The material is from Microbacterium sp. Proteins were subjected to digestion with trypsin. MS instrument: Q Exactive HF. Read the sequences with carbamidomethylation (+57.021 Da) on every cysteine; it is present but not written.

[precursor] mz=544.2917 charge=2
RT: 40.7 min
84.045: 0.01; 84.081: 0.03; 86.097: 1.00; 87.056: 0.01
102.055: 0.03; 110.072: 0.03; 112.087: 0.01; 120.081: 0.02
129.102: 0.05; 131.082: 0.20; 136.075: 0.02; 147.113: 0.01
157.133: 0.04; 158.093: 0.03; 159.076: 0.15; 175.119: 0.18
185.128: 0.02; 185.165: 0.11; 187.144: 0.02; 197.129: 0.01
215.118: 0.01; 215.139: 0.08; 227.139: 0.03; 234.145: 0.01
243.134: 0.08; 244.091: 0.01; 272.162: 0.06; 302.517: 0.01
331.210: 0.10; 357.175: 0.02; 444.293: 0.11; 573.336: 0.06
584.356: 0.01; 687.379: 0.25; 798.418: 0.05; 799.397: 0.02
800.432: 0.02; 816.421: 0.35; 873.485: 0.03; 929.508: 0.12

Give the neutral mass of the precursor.
1086.569 Da = 2 × (m/z − 1.00728).

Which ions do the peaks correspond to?
175.119: y1 | 331.210: y3 | 444.293: y4 | 573.336: y5 | 687.379: y6 | 816.421: y7 | 929.508: y8 | 159.076: b2 | 272.162: b3 | 158.093: y1-NH3 | 798.418: y7-H2O | 799.397: y7-NH3 | 131.082: a2 | 157.133: int. AI-CO | 185.128: int. AI | 215.139: int. IE-CO | 243.134: int. IE | 244.091: int. EN | 357.175: int. IEN | 84.045: imm(E-H2O) | 86.097: imm(L/I) | 87.056: imm(N) | 102.055: imm(E) | 112.087: imm(R-NH3)

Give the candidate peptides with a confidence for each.
SAIENELGVR (near certain)

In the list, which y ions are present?
y1, y3, y4, y5, y6, y7 and y8.

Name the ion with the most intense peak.
m/z 86.097 corresponds to imm(L/I), i.e. the immonium ion of leucine or isoleucine.

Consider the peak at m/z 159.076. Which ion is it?
m/z 159.076 represents b2, namely the first 2 residues (SA), charge 1+.